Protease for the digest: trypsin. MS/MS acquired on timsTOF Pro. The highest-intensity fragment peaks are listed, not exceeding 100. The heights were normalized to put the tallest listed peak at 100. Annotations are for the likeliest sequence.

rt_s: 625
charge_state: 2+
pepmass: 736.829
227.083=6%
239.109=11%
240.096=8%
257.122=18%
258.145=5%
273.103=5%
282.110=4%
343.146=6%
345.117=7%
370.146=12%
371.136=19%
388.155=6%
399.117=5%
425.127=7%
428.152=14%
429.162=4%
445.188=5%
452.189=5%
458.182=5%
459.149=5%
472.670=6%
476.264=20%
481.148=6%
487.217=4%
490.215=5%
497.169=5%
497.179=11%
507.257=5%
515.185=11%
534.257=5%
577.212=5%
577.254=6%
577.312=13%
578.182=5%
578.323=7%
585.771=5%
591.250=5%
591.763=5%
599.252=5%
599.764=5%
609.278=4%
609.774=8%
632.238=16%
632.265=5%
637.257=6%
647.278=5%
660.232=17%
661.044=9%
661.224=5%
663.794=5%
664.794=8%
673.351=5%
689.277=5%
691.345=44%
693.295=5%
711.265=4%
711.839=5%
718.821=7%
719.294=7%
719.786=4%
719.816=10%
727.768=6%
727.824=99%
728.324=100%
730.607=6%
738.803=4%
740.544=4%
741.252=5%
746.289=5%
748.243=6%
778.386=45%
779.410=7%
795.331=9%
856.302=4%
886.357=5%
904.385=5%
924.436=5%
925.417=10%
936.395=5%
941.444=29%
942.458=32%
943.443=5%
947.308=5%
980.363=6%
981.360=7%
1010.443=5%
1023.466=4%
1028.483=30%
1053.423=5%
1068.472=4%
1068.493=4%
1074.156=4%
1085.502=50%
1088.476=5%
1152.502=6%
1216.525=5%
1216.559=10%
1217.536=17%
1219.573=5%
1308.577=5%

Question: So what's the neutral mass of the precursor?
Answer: Neutral mass = 2 × (m/z − 1.00728) = 1471.643 Da.

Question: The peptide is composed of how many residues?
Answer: The peptide is 13 residues long.

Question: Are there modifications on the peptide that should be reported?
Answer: No modifications to list.

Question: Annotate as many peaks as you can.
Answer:
476.26 y4
577.31 y5 +T
691.35 y6 +N
778.39 y7 +S
941.44 y8 +Y
1028.48 y9 +S
1085.50 y10 +G
1216.56 y11 +M
257.12 b2 +QQ
388.16 b3 +M
445.19 b4 +G
258.15 y2-H2O
673.35 y6-H2O
924.44 y8-NH3
1068.49 y10-NH3
534.26 y10-H2O^2
599.76 y11-H2O^2
663.79 y12-H2O^2
239.11 b2-H2O
240.10 b2-NH3
370.15 b3-H2O
371.14 b3-NH3
428.15 b4-NH3
515.19 b5-NH3
980.36 b9-NH3
727.82 p-H2O^2
728.32 p-NH3^2
981.36 b9-NH3+i

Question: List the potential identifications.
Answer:
1. QQMGSYSNTSIEK (99%)

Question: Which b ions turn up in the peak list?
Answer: b2, b3 and b4.

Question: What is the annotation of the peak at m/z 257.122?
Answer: Peak m/z 257.122 -> b2: the first 2 residues (QQ), charge 1+.